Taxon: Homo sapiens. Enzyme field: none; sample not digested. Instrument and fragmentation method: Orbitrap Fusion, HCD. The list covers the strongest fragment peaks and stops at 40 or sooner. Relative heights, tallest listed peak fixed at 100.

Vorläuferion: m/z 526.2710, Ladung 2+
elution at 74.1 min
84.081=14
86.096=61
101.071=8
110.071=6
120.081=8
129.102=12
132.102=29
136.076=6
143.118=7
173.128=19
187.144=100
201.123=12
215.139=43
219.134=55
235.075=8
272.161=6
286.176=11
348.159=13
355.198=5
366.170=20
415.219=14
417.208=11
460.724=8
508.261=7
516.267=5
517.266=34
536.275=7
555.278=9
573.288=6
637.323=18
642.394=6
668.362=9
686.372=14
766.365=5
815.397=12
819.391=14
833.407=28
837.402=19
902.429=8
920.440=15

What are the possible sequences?
* TLAETGLM[+15.9949]SL: 99%

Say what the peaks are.
Imm-L/I 86.10, y1+ 132.10, a2+ 187.14, y2-H2O+ 201.12, b2+ 215.14, y2+ 219.13, internal M[+15.9949]S 235.08, internal TGL 272.16, b3+ 286.18, y3-H2O+ 348.16, y3+ 366.17, b4+ 415.22, b5+ 516.27, precursor-H2O++ 517.27, y5+ 536.28, b6-H2O+ 555.28, b6+ 573.29, y6+ 637.32, b7-H2O+ 668.36, b7+ 686.37, y7+ 766.37, b8-H2O+ 815.40, y8-H2O+ 819.39, b8+ 833.41, y8+ 837.40, b9-H2O+ 902.43, b9+ 920.44

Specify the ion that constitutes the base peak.
m/z 187.144: a2+, the first 2 residues (TL), charge 1+, minus CO.

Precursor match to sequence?
Referenced to the computed m/z of 526.2706, the error is +0.7 ppm.

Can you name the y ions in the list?
y1, y2, y3, y5, y6, y7 and y8.

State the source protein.
Tumor protein p53-inducible protein 11 (TP53I11, O14683), residues 150 to 159.